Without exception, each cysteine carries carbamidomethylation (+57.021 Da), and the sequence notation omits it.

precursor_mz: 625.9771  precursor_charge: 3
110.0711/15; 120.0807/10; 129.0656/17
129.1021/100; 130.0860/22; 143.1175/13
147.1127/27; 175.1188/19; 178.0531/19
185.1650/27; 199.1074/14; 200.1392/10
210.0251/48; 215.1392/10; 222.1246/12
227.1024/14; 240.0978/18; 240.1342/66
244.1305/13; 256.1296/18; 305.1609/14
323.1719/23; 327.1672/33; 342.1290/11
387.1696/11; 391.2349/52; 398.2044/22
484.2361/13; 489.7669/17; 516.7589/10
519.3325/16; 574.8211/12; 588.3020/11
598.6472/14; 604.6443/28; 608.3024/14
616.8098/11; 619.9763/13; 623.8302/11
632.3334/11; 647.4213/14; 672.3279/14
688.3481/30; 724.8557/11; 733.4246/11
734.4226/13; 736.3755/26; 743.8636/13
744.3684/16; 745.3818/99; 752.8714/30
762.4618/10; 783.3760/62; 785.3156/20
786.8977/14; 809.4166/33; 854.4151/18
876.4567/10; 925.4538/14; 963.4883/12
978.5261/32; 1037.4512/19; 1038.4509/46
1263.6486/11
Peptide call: (-17.03)-QKM(+15.99)PEDGLSEDKKPFK
Assignment confidence: 99%
Other candidates: none found
Mods: cyclisation to pyroglutamate on the N-terminus and oxidation on M3
Molecular formula: C82H130N20O28S
Theoretical neutral mass: 1874.9084 Da
Intensity explained: 50%
Backbone bonds with an ion: 10 of 15
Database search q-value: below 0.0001
Protein match: Caldesmon 1 (Cald1, E9QA15)
Location: 596-611
Order not shown by the fragments: Q1-K2, P4-E5, S9-D11, P14-F15
Peak annotations: 147.11: y1 | 391.23: y3 | 519.33: y4 | 647.42: y5 | 978.53: y8 | 489.77: y8 2+ | 574.82: y10 2+ | 1263.65: y11 | 632.33: y11 2+ | 745.38: y13 2+ | 240.13: b2 | 387.17: b3 | 785.32: b7 | 129.10: y1-H2O | 130.09: y1-NH3 | 688.35: y12-NH3 2+ | 736.38: y13-H2O 2+ | 222.12: b2-H2O | 323.17: b3-CH4SO | 604.64: precursor-CH4SO 3+ | 619.98: precursor-H2O 3+ | 199.11: internal PE-CO | 227.10: internal PE | 244.13: internal DK | 342.13: internal PED | 120.08: imm. F

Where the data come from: Source species: Mus musculus. Sample details: material: keratinocytes; genotype: Cre-inducible TurboID-MAP3K1 transgenic. Cleaved with trypsin. Acquisition details: instrument Orbitrap Eclipse, fragmentation HCD.